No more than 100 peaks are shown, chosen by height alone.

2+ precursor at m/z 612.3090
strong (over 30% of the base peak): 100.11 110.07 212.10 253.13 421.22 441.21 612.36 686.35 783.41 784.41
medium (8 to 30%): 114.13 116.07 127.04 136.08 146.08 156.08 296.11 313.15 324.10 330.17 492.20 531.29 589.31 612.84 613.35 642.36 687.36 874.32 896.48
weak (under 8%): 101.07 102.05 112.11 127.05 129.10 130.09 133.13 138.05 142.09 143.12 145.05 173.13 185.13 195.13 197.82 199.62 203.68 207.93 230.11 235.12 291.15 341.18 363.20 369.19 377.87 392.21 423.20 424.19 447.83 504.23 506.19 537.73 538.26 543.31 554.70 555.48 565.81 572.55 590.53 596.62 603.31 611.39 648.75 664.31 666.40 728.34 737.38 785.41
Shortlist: {"PNTQPPPAPAPH": "99%"}
Mods: none
Mass error: -4.9 ppm
Cleavages seen: 8 of 11
Stretches of unproven order: P1-N2, P7-A8, P9-A10
Fragment assignments: imm. Q at 101.07 | imm. H at 110.07 | y1 at 156.08 | b2 at 212.10 | TQ internal at 230.11 | y2-H2O at 235.12 | y2 at 253.13 | b3 at 313.15 | PPPA internal at 363.20 | y8(2+) at 392.21 | y4 at 421.22 | b4-H2O at 423.20 | b4 at 441.21 | PPPAPA internal at 531.29 | b5 at 538.26 | y6 at 589.31 | y7 at 686.35 | y7 13C at 687.36 | y8 at 783.41 | y8 13C at 784.41 | y8 13C2 at 785.41

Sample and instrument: Biological source: Homo sapiens. Fragmentation type: HCD.